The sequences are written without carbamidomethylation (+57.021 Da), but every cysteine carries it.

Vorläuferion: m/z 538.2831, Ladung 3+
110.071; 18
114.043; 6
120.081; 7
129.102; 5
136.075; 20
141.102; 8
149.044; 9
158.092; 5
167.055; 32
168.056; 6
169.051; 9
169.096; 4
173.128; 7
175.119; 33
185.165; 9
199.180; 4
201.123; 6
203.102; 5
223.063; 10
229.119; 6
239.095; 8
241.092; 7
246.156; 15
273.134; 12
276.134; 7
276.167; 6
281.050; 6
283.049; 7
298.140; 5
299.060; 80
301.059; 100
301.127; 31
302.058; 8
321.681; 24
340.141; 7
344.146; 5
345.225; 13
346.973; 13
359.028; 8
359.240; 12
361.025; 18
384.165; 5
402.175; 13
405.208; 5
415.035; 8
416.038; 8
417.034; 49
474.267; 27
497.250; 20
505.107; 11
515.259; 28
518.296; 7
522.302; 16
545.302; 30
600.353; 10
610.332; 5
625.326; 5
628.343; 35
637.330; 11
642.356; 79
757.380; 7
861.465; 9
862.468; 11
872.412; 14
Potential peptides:
  HYTIIIDDPAEVAR (0.99)
Mods: none; Formula: C72H113N19O23; Theoretical neutral mass: 1611.8257 Da; Precursor error: +1.1 ppm; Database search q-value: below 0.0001; Measured neutral mass: 1611.827 Da
Annotation:
175.119,y1+
246.156,y2+
345.225,y3+
474.267,y4+
545.302,y5+
642.356,y6+
321.681,y6++
757.380,y7+
872.412,y8+
301.127,b2+
402.175,b3+
515.259,b4+
628.343,b5+
158.092,y1-NH3+
625.326,y6-NH3+
384.165,b3-H2O+
497.250,b4-H2O+
610.332,b5-H2O+
273.134,a2+
600.353,a5+
141.102,internal PA-CO
169.096,internal PA
201.123,internal ID-CO
229.119,internal ID
298.140,internal PAE
344.146,internal IDD
110.071,immonium H
136.075,immonium Y

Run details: Peptides were produced with trypsin as the protease. For these measurements the instrument was Q Exactive and fragmentation was done by HCD.